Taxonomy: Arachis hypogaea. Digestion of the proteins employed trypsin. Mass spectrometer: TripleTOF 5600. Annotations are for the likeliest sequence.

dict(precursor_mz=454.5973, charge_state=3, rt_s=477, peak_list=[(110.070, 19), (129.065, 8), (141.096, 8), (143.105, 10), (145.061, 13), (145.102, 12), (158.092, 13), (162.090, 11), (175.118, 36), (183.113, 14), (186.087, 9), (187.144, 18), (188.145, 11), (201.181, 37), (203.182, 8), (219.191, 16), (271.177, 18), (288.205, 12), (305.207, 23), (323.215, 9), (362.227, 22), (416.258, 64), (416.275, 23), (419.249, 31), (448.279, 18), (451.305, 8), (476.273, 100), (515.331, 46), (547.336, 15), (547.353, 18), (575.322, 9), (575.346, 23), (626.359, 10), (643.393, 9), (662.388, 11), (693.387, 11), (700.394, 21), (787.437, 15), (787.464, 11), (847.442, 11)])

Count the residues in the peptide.
A total of 12 residues.

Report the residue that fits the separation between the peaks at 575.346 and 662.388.
Observed 87.042, residue mass 87.032, matched to serine (S).

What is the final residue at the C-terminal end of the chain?
Arginine (R).

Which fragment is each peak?
y1 +R (175.12), y2 +I (288.21), y4 +GA (416.26), y5 +V (515.33), y6 +Q (643.39), y7 +G (700.39), y8 +S (787.44), b1 +(+304.21)-G (362.23), b2 +G (419.25), b3 +G (476.27), b4 +V (575.35), b5 +S (662.39), b7 +GQ (847.44), y1-NH3 (158.09), y2-NH3 (271.18), y6-NH3 (626.36), a3 (448.28), a4 (547.35), GA internal (129.07), SG internal (145.06), GQ internal (186.09), cleaved tag (305.21)

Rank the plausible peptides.
* (+304.21)-GGGVSGQVGAIR | 0.99

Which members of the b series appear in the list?
b1, b2, b3, b4, b5 and b7.